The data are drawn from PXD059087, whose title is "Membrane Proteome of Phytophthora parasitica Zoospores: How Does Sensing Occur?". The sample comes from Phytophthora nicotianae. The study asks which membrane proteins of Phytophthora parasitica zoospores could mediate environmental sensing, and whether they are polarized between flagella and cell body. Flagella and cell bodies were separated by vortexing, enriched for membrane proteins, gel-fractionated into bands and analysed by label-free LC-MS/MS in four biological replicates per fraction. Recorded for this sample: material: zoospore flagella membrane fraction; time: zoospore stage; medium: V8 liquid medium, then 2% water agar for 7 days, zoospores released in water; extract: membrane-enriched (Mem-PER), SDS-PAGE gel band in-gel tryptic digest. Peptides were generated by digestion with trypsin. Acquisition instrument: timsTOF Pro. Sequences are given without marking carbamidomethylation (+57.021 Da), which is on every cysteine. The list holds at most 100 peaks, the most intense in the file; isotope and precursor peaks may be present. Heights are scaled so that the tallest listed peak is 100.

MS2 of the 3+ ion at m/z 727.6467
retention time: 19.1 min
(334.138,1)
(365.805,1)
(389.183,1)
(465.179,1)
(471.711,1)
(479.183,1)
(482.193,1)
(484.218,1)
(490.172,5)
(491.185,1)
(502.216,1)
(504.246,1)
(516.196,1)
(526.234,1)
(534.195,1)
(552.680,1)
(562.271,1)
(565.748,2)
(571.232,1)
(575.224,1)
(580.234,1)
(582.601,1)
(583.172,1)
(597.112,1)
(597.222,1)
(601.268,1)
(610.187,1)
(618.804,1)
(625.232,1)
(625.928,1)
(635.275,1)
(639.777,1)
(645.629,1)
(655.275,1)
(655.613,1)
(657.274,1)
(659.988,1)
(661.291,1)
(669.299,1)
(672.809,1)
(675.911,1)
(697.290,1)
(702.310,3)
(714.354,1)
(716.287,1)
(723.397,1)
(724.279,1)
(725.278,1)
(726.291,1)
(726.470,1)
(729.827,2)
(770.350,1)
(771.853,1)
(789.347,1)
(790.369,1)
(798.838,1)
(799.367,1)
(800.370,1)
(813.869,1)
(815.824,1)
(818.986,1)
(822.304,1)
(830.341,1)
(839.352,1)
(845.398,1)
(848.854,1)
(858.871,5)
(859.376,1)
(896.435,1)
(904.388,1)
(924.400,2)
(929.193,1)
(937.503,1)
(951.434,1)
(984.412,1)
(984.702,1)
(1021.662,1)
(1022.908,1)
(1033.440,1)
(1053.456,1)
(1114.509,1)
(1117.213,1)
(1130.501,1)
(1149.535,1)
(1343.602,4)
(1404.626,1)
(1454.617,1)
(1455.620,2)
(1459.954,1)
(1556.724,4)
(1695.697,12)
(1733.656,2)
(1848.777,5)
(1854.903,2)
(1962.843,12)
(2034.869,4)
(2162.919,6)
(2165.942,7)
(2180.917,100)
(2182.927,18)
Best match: FADMCVNGRPEDQPEEMR
Estimated probability: 99%
Modifications: only the fixed ones
Chemical formula: C88H137N27O32S3
Backbone bonds with an ion: 11 of 17
Measured neutral mass: 2179.918 Da
Order taken from the database: F1-A2, G8-R9, P14-R18
Peak annotations: 334.138 = b3; 465.179 = b4; 526.234 = b9++; 565.748 = y9++; 635.275 = y10-NH3++; 661.291 = y5; 724.279 = b6; 725.278 = b6 isotope; 770.350 = y13-NH3++; 789.347 = y6; 858.871 = y14++; 859.376 = y14++ isotope; 904.388 = y7; 924.400 = y15++; 1033.440 = y8; 1130.501 = y9; 1343.602 = y11; 1556.724 = y13; 1962.843 = y16; 2180.917 = precursor